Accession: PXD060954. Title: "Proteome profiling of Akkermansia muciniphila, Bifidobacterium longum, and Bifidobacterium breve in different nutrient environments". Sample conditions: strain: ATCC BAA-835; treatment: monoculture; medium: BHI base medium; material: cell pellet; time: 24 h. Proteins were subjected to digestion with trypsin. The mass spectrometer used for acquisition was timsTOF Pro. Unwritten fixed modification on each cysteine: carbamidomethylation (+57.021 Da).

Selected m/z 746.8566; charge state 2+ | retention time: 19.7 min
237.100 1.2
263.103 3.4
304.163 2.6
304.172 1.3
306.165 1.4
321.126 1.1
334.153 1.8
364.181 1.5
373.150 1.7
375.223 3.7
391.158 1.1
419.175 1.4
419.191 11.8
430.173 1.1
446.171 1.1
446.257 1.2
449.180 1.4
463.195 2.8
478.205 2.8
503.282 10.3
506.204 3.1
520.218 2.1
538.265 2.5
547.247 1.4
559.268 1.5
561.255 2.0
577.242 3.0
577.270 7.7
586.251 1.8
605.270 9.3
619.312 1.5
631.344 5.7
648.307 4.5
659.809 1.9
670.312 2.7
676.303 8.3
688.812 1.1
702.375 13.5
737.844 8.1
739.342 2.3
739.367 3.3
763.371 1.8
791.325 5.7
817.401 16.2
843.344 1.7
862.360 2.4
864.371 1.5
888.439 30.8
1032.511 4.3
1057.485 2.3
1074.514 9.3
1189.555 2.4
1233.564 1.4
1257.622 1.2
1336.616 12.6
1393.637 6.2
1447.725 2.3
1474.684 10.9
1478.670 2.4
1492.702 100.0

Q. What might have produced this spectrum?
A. VGFDWADAQGALDK (99%)

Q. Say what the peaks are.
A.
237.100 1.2 n/a
263.103 3.4 internal-FD
304.163 2.6 b3
304.172 1.3 n/a
306.165 1.4 n/a
321.126 1.1 n/a
334.153 1.8 n/a
364.181 1.5 n/a
373.150 1.7 internal-DWA
375.223 3.7 y3
391.158 1.1 n/a
419.175 1.4 n/a
419.191 11.8 b4
430.173 1.1 n/a
446.171 1.1 n/a
446.257 1.2 y4
449.180 1.4 internal-FDW
463.195 2.8 n/a
478.205 2.8 n/a
503.282 10.3 y5
506.204 3.1 internal-GFDW
520.218 2.1 internal-FDWA
538.265 2.5 n/a
547.247 1.4 n/a
559.268 1.5 n/a
561.255 2.0 n/a
577.242 3.0 n/a
577.270 7.7 n/a
586.251 1.8 n/a
605.270 9.3 b5
619.312 1.5 n/a
631.344 5.7 y6
648.307 4.5 n/a
659.809 1.9 y12-18(2+)
670.312 2.7 n/a
676.303 8.3 b6
688.812 1.1 y13-17(2+)
702.375 13.5 y7
737.844 8.1 precursor-18(2+)
739.342 2.3 n/a
739.367 3.3 n/a
763.371 1.8 n/a
791.325 5.7 b7
817.401 16.2 y8
843.344 1.7 n/a
862.360 2.4 b8
864.371 1.5 n/a
888.439 30.8 y9
1032.511 4.3 n/a
1057.485 2.3 y10-17
1074.514 9.3 y10
1189.555 2.4 y11
1233.564 1.4 n/a
1257.622 1.2 n/a
1336.616 12.6 y12
1393.637 6.2 y13
1447.725 2.3 n/a
1474.684 10.9 n/a
1478.670 2.4 n/a
1492.702 100.0 precursor

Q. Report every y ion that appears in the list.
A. y3, y4, y5, y6, y7, y8, y9, y10, y11, y12 and y13.

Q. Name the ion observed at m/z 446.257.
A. The identity of the m/z 446.257 peak is y4: the last 4 residues (ALDK), charge 1+.